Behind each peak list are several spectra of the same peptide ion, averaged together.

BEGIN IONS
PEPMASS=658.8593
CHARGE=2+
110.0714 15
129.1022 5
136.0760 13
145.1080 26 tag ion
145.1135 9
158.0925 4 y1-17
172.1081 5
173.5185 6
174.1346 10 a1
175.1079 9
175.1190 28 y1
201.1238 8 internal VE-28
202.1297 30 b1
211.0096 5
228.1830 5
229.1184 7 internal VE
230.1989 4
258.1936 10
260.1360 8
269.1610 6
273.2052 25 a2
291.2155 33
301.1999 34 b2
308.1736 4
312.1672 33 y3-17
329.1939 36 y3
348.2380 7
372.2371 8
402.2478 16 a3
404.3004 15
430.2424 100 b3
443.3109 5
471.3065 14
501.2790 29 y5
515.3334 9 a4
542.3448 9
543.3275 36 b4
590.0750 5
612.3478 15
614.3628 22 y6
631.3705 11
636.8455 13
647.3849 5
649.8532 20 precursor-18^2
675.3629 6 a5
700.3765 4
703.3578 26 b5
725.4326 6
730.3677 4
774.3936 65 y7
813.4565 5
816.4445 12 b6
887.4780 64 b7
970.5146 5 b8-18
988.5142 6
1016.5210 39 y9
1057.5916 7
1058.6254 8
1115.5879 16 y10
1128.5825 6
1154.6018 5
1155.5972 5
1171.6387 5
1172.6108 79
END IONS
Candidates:
1. (itraq4)-GVEIC(cam)IATPGR (0.99)
Modified residues: an iTRAQ 4-plex tag on the N-terminus and carbamidomethylation on C5
Calculated mass: 1315.7040 Da
Order not shown by the fragments: P9-G10

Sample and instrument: Sample species: Plasmodium falciparum. MS2 fragmentation method: HCD.